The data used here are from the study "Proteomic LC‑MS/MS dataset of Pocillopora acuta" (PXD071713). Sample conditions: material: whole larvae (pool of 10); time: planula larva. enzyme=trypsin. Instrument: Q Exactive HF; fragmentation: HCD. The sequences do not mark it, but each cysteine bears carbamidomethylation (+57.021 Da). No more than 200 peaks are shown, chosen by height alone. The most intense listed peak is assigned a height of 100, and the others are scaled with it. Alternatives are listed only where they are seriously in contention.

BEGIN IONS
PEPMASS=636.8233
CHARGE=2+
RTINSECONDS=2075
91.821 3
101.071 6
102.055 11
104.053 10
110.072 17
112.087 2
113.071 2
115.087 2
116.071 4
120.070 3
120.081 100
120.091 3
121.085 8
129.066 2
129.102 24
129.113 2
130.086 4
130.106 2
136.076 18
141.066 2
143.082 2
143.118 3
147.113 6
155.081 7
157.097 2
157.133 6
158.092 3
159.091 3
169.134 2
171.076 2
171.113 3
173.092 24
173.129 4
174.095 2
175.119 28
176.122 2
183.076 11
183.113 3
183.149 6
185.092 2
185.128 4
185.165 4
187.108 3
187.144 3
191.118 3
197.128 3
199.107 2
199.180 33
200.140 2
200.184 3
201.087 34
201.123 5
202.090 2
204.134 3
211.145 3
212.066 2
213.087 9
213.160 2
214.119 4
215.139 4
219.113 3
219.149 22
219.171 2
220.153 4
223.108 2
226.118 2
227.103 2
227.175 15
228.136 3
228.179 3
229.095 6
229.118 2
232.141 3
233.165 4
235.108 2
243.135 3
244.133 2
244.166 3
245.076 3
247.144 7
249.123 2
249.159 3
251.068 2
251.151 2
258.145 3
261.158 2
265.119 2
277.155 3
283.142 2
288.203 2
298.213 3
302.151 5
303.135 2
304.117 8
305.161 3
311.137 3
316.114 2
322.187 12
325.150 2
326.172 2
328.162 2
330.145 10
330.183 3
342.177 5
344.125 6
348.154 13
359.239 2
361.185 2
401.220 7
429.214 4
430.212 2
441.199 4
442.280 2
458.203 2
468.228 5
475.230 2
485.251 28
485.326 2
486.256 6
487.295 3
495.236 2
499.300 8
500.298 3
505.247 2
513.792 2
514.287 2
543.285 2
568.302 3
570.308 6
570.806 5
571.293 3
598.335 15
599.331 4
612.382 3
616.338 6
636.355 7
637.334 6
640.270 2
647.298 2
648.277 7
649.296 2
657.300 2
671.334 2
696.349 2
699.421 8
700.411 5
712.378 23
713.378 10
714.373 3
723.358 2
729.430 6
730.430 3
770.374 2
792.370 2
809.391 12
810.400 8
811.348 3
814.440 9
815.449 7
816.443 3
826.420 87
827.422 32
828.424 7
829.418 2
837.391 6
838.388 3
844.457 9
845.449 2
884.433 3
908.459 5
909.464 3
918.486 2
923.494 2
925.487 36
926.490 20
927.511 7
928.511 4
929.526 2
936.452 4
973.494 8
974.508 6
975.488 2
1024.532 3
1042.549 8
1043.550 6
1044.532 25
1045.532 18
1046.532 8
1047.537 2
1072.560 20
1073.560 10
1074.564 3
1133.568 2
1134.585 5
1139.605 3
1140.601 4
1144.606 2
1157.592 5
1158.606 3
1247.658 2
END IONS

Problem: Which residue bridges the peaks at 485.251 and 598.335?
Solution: The spacing of 113.084 matches leucine or isoleucine (L/I), whose residue mass is 113.084.

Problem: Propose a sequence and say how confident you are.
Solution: EAFVNNIYFR [very high, 99%]

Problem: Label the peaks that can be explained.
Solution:
102.055 → a1
112.087 → imm. R-NH3
120.081 → imm. F
121.085 → imm. F iso1
129.113 → imm. R
136.076 → imm. Y
158.092 → y1-NH3
173.092 → a2
174.095 → a2 iso1
175.119 → y1
176.122 → y1 iso1
183.076 → b2-H2O
191.118 → internal AF-CO
200.140 → internal NI-CO
201.087 → b2
202.090 → b2 iso1
214.119 → internal VN
219.113 → internal AF
219.149 → internal FV-CO
220.153 → internal FV-CO iso1
228.136 → internal NI
229.095 → internal NN
247.144 → internal FV
249.159 → internal IY-CO
277.155 → internal IY
283.142 → internal YF-CO
305.161 → y2-NH3
311.137 → internal YF
322.187 → y2
328.162 → internal VNN
330.145 → b3-H2O
342.177 → internal NNI
348.154 → b3
361.185 → internal FVN
429.214 → b4-H2O
468.228 → y3-NH3
475.230 → internal FVNN
485.251 → y3
486.256 → y3 iso1
598.335 → y4
657.300 → b6-H2O
712.378 → y5
713.378 → y5 iso1
809.391 → y6-NH3
810.400 → y6-NH3 iso1
826.420 → y6
827.422 → y6 iso1
828.424 → y6 iso2
908.459 → y7-NH3
909.464 → y7-NH3 iso1
925.487 → y7
926.490 → y7 iso1
1072.560 → y8
1073.560 → y8 iso1
1074.564 → y8 iso2